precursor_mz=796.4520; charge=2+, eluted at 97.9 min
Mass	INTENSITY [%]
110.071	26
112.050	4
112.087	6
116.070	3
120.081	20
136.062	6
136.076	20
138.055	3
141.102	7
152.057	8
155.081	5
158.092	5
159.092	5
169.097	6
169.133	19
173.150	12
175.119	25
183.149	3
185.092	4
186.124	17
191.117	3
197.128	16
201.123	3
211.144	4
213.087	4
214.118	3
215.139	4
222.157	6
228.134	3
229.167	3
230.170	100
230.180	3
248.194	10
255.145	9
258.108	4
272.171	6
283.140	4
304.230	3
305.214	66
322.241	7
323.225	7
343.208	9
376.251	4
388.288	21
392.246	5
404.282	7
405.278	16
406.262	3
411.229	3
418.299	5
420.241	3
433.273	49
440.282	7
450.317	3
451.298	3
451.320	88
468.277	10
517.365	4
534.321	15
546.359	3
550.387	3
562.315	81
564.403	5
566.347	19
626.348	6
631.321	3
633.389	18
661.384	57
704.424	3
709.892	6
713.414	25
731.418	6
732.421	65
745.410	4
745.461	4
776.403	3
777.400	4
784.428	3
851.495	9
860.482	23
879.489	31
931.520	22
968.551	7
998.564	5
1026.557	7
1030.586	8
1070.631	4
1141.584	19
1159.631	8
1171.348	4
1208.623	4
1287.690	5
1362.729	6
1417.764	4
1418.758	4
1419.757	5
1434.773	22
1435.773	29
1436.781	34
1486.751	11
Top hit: [TMTpro]-QEVAFFDK[TMTpro]
P(correct): 0.99
PTMs: a TMTpro tag on the N-terminus and a TMTpro tag on K8 | Calculated mass: 1590.8903 Da | Precursor mass error: -0.5 ppm | Protein match: ATP-binding cassette sub-family B member 10, mitochondrial (ABCB10, Q9NRK6) | Protein positions: 258-265 | Taxon: Homo sapiens | Measured neutral mass: 1590.889 Da | Order taken from the database: none
Identified fragments:
451.320: y1
566.347: y2
713.414: y3
860.482: y4
931.520: y5
1030.586: y6
1159.631: y7
433.273: b1
562.315: b2
661.384: b3
732.421: b4
879.489: b5
1026.557: b6
1141.584: b7
405.278: a1
534.321: a2
633.389: a3
704.424: a4
851.495: a5
998.564: a6
120.081: immonium F
305.214: tag ion

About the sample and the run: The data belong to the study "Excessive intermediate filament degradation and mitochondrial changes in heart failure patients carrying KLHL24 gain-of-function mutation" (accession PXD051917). The sample is from Homo sapiens. Digestion was done with trypsin. Note that the data were acquired on Orbitrap Exploris 480 with HCD fragmentation.